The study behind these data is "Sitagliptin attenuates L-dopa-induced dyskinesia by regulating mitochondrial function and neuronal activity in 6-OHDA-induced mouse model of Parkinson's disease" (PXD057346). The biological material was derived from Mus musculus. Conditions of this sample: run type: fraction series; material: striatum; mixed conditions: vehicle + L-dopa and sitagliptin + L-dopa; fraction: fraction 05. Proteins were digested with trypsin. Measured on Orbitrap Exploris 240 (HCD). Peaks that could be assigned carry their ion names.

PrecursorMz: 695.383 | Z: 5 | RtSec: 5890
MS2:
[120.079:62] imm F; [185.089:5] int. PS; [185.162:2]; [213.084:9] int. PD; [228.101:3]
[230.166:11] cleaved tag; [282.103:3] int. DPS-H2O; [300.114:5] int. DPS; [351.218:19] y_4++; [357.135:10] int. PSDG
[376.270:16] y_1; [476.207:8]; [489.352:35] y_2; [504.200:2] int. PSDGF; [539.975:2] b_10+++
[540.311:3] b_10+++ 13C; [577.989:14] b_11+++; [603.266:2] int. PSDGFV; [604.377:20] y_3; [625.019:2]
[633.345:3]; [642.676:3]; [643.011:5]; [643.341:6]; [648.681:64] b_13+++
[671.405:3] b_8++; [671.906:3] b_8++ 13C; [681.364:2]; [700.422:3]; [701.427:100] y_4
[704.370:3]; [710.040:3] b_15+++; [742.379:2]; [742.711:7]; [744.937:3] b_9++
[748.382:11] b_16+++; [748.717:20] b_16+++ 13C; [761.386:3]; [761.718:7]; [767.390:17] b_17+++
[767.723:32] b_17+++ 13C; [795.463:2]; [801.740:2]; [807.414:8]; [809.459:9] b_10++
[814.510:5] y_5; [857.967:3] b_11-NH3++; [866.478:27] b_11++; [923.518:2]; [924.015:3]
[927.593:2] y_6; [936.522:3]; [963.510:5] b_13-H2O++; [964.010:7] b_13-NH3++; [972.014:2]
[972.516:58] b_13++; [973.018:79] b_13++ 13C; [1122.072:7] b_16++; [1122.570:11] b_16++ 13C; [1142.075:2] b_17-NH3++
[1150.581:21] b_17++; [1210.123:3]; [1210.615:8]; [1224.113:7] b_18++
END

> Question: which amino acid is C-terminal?
K (lysine).

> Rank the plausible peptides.
(tmt)-K(tmt)AEADRIVFENPDPSDGFVLIPDLK(tmt) (near certain)